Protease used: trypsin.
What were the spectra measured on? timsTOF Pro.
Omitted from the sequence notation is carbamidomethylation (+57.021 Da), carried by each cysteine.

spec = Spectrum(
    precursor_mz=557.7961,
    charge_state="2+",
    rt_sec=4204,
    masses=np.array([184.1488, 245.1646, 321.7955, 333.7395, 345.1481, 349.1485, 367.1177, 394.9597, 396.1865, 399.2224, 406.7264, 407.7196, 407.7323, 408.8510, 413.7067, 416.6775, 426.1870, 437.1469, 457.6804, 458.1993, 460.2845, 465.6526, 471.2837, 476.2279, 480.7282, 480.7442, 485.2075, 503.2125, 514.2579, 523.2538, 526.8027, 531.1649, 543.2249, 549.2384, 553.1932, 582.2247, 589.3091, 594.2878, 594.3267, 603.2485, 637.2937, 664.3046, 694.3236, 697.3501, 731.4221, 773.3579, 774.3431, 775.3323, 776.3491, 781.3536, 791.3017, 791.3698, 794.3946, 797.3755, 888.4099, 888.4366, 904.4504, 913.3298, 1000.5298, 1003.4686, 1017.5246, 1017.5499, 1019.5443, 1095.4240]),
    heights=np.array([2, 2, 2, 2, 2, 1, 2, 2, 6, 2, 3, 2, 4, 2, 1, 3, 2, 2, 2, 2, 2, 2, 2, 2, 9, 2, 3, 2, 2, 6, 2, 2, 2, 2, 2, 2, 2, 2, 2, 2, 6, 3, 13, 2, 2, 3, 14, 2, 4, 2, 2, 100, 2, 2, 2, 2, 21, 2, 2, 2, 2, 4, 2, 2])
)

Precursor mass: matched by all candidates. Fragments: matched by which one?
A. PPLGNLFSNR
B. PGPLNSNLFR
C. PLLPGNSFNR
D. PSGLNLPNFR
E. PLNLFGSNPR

(C)

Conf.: 99%
Ion assignments: 523.25 (y4), 637.29 (y5), 694.32 (y6), 791.37 (y7), 396.19 (y7²⁺), 904.45 (y8), 1017.55 (y9), 773.36 (y7-H2O), 774.34 (y7-NH3), 460.28 (b5-H2O), 349.15 (int. NSF)